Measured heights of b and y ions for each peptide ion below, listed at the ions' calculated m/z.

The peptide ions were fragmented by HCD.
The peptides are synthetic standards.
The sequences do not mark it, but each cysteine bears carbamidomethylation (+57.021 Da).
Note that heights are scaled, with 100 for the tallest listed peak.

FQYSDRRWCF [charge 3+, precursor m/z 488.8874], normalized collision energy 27
[
(595.2640, 100%) = y8++
(659.2933, 48%) = y9++
(166.0863, 14%) = y1
(412.7029, 10%) = y5++
(276.1343, 9%) = b2
(513.7324, 6%) = y7++
(650.2880, 6%) = b9++
]

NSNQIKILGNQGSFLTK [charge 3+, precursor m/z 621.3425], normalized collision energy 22
[
(830.9727, 100%) = y15++
(652.3665, 98%) = y6
(653.3799, 80%) = y12++
(951.4894, 74%) = y9
(709.9219, 72%) = y13++
(202.0822, 63%) = b2
(773.9512, 54%) = y14++
(605.8306, 46%) = b11++
(798.4468, 41%) = b7
(780.4250, 35%) = y7
(557.2678, 28%) = b5
(147.1128, 26%) = y1
(444.1837, 24%) = b4
(447.7376, 22%) = y8++
(532.7904, 22%) = y10++
(390.7162, 20%) = y7++
(589.3324, 20%) = y11++
(874.4887, 20%) = y16++
(894.4680, 20%) = y8
(1064.5735, 20%) = y10
(541.8013, 17%) = b10++
(248.1605, 15%) = y2
(911.5309, 15%) = b8
(456.2691, 13%) = b8++
(476.2484, 13%) = y9++
(595.3450, 13%) = y5
(685.3628, 13%) = b6
(968.5524, 13%) = b9
(316.1252, 11%) = b3
(399.7271, 11%) = b7++
(484.7798, 9%) = b9++
(508.3130, 9%) = y4
(634.3413, 9%) = b12++
(1082.5953, 9%) = b10
(361.2445, 7%) = y3
]

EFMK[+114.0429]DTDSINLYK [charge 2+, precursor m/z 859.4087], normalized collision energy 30
[
(1068.5208, 100%) = y9
(310.1761, 47%) = y2
(721.3532, 43%) = y11++
(953.4938, 43%) = y8
(277.1183, 36%) = b2
(655.8329, 32%) = y10++
(537.3031, 31%) = y4
(1310.6587, 26%) = y10
(737.4192, 24%) = y6
(852.4462, 20%) = y7
(147.1128, 18%) = y1
(423.2602, 18%) = y3
(794.8875, 8%) = y12++
(1441.6991, 8%) = y11
(650.2966, 4%) = b4
(408.1588, 3%) = b3
(765.3236, 3%) = b5
(1181.5143, 3%) = b9
(981.3982, 2%) = b7
(1295.5573, 2%) = b10
]

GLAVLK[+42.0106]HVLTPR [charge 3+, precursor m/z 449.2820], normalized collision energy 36
[
(722.4308, 100%) = y6
(171.1128, 79%) = b2
(585.3719, 74%) = y5
(486.3035, 59%) = y4
(361.7190, 47%) = y6++
(892.5363, 33%) = y7
(446.7718, 31%) = y7++
(272.1717, 25%) = y2
(373.2194, 24%) = y3
(1005.6204, 21%) = y8
(242.1499, 17%) = b3
(503.3138, 16%) = y8++
(586.3635, 14%) = b11++
(175.1190, 11%) = y1
(487.3133, 8%) = b9++
(552.8480, 8%) = y9++
(588.3666, 6%) = y10++
(454.3024, 4%) = b5
(341.2183, 3%) = b4
]

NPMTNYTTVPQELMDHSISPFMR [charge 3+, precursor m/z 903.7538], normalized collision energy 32
[
(844.4001, 100%) = y14++
(1687.7931, 46%) = y14
(974.4877, 34%) = y8
(637.3126, 27%) = y5
(837.4287, 24%) = y7
(212.1030, 23%) = b2
(343.1435, 22%) = b3
(1089.5146, 17%) = y9
(444.1911, 16%) = b4
(550.2806, 16%) = y4
(1220.5551, 13%) = y10
(1333.6392, 12%) = y11
(750.3967, 11%) = y6
(994.9821, 10%) = y17++
(175.1190, 9%) = y1
(1462.6818, 9%) = y12
(487.7475, 6%) = y8++
(731.8445, 6%) = y12++
(944.4582, 6%) = y16++
(721.2974, 5%) = b6
(795.8738, 5%) = y13++
(893.9344, 5%) = y15++
(1076.5137, 5%) = y18++
(306.1594, 3%) = y2
(610.7812, 3%) = y10++
(667.3232, 3%) = y11++
(1590.7404, 3%) = y13
(1786.8615, 3%) = y15
]

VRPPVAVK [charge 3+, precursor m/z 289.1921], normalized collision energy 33
[
(353.2296, 100%) = b3
(147.1128, 58%) = y1
(256.1768, 51%) = b2
(317.2183, 23%) = y3
(246.1812, 19%) = y2
(225.6448, 4%) = b4++
(416.2867, 4%) = y4
(450.2823, 4%) = b4
(513.3395, 3%) = y5
(549.3508, 2%) = b5
(620.3879, 2%) = b6
]

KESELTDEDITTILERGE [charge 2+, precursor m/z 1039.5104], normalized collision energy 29
[
(603.3097, 100%) = y5
(918.4891, 89%) = y8
(1031.5731, 82%) = y9
(587.3035, 57%) = b5
(803.3781, 56%) = b7
(1275.6427, 56%) = y11
(1146.6001, 48%) = y10
(817.4414, 47%) = y7
(1047.4476, 44%) = b9
(1390.6697, 39%) = y12
(361.1830, 35%) = y3
(474.2195, 35%) = b4
(1491.7173, 35%) = y13
(490.2256, 33%) = y4
(716.3937, 33%) = y6
(688.3512, 30%) = b6
(258.1448, 28%) = b2
(1160.5317, 24%) = b10
(345.1768, 20%) = b3
(937.4731, 20%) = b16++
(932.4207, 15%) = b8
(1261.5795, 11%) = b11
(965.9838, 10%) = b17++
(1362.6271, 8%) = b12
(1475.7112, 4%) = b13
(1604.8014, 4%) = y14
]

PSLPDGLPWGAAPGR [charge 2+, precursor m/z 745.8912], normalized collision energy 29
[
(811.4210, 100%) = y8
(1193.6062, 86%) = y12
(597.3067, 37%) = y12++
(185.0921, 22%) = b2
(298.1761, 21%) = b3
(981.5265, 20%) = y10
(653.8488, 16%) = y13++
(680.3614, 14%) = b7
(329.1932, 13%) = y3
(400.2303, 8%) = y4
(510.2558, 8%) = b5
(528.2889, 8%) = y6
(1096.5535, 6%) = y11
(714.3682, 5%) = y7
(406.2141, 4%) = y8++
(924.5050, 4%) = y9
(1393.7223, 4%) = y14
(471.2674, 3%) = y5
(567.2773, 3%) = b6
(1162.5891, 3%) = b12
(1306.6902, 3%) = y13
(395.2289, 2%) = b4
(1091.5520, 2%) = b11
(175.1190, 1%) = y1
(963.4935, 1%) = b9
]

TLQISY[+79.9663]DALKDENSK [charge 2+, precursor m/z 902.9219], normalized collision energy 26
[
(795.8560, 100%) = y13++
(1349.5620, 73%) = y11
(343.1976, 72%) = b3
(592.2573, 58%) = y5
(720.3522, 41%) = y6
(1462.6461, 39%) = y12
(731.8267, 35%) = y12++
(1019.5004, 21%) = y9
(456.2816, 18%) = b4
(1085.4915, 17%) = b9
(901.3703, 16%) = b7
(904.4734, 16%) = y8
(215.1390, 15%) = b2
(1328.6134, 14%) = b11
(675.2847, 13%) = y11++
(1262.5300, 13%) = y10
(477.2303, 12%) = y4
(833.4363, 11%) = y7
(852.3980, 11%) = y14++
]

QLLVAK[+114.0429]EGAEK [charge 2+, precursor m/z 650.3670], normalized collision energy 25
[
(846.4316, 100%) = y7
(1058.5841, 59%) = y9
(945.5000, 57%) = y8
(355.2340, 31%) = b3
(775.3945, 31%) = y6
(242.1499, 28%) = b2
(473.2536, 25%) = y8++
(147.1128, 17%) = y1
(529.7957, 16%) = y9++
(533.2566, 14%) = y5
(404.2140, 13%) = y4
(454.3024, 13%) = b4
(1153.6212, 6%) = b10
(276.1554, 5%) = y2
(347.1925, 4%) = y3
]